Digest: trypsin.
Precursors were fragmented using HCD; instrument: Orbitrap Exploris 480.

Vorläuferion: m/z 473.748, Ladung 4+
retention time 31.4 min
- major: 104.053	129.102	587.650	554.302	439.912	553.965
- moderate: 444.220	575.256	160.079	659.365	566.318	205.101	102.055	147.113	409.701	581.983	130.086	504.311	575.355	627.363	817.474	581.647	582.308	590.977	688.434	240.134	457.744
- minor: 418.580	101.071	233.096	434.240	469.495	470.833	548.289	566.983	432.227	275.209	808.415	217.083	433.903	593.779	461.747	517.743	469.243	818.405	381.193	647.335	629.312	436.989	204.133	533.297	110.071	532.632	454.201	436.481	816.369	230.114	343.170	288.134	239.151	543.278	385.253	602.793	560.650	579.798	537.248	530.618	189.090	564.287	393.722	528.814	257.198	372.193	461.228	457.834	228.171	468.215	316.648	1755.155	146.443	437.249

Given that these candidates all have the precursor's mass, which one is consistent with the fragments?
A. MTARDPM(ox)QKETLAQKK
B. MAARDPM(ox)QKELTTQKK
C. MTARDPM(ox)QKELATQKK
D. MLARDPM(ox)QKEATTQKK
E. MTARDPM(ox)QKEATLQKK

Final answer: C, MTARDPM(ox)QKELATQKK. b and y ion matches: 11 for A, 4 for B, 13 for C, 4 for D and 11 for E.

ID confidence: 0.99
Peaks accounted for:
101.07: imm(Q)
102.06: imm(E)
104.05: imm(M)
129.10: y1-18
130.09: y1-17
147.11: y1
205.10: a2
230.11: internal TQ
233.10: b2
257.20: y2-18
275.21: y2
288.13: b5^2
343.17: internal ARD
385.25: y3-18
439.91: y11^3
444.22: internal TARD
469.24: precursor-18^4
469.50: precursor-17^4
504.31: y4
528.81: y9-17^2
553.97: y14^3
554.30: y14^3 M+1
575.26: b5
575.36: y5
587.65: y15^3
593.78: b10-18^2
627.36: y11-64^2
659.37: y11^2
688.43: y6
817.47: y7